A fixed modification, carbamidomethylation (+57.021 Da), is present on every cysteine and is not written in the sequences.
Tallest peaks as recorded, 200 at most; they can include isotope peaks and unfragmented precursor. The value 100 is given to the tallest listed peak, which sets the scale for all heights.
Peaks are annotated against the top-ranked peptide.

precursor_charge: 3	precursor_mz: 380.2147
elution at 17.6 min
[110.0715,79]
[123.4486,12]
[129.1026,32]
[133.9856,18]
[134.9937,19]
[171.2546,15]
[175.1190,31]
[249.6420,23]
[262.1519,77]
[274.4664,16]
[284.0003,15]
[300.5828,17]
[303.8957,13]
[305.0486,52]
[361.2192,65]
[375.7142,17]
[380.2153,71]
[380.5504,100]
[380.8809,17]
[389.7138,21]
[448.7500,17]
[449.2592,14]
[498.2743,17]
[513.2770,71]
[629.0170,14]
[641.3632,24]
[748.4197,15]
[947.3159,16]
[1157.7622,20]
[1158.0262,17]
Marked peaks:
ion	m/z
immonium H	110.0715
y1	175.1190
y4++	249.6420
y2	262.1519
y3	361.2192
prec+++	380.2153
prec+++ isotope	380.5504
prec+++ 2nd isotope	380.8809
b6++	389.7138
y7++	448.7500
y4	498.2743
y8++	513.2770
b5	641.3632
Suggested sequence: LERLEHVSR
Match confidence: 99%
Mods: none | Bond coverage: 6 of 8 | Taxon: Mus musculus | Measured neutral mass: 1137.622 Da

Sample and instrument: The sample analysed here came from Mus musculus. Conditions of this sample: material: cerebrospinal fluid; time: adult. Protein cleavage by trypsin. Spectra were acquired by HCD fragmentation; the instrument was Q Exactive.